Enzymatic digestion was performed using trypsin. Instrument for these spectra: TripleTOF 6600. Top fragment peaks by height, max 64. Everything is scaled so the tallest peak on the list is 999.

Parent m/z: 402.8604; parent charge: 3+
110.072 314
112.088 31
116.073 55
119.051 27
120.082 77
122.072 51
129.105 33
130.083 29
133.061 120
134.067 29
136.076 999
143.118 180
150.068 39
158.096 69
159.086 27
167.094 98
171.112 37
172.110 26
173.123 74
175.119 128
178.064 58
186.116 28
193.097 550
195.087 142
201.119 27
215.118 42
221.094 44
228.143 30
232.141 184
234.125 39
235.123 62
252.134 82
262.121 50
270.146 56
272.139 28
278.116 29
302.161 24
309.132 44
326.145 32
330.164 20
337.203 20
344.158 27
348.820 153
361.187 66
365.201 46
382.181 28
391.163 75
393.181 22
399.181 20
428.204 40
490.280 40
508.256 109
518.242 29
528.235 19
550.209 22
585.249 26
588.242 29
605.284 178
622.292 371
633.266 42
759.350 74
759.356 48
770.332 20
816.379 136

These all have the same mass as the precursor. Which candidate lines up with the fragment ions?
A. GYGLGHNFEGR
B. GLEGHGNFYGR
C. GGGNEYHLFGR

GYGLGHNFEGR, listed as A. Series b and y, matched ions: 9 for A, 3 for B and 2 for C.

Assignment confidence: 0.99
Identified fragments: 110.07 -> immonium H; 112.09 -> immonium R-NH3; 120.08 -> immonium F; 136.08 -> immonium Y; 143.12 -> int GL-CO; 158.10 -> y1-NH3+; 167.09 -> int GH-CO; 171.11 -> int GL; 175.12 -> y1+; 193.10 -> a2+; 195.09 -> int GH; 215.12 -> y2-NH3+; 221.09 -> b2+; 232.14 -> y2+; 234.13 -> int NF-CO; 262.12 -> int NF; 278.12 -> b3+; 309.13 -> int GHN; 344.16 -> y3-NH3+; 361.19 -> y3+; 391.16 -> int NFE; 399.18 -> int HNF; 508.26 -> y4+; 622.29 -> y5+; 759.36 -> y6+; 816.38 -> y7+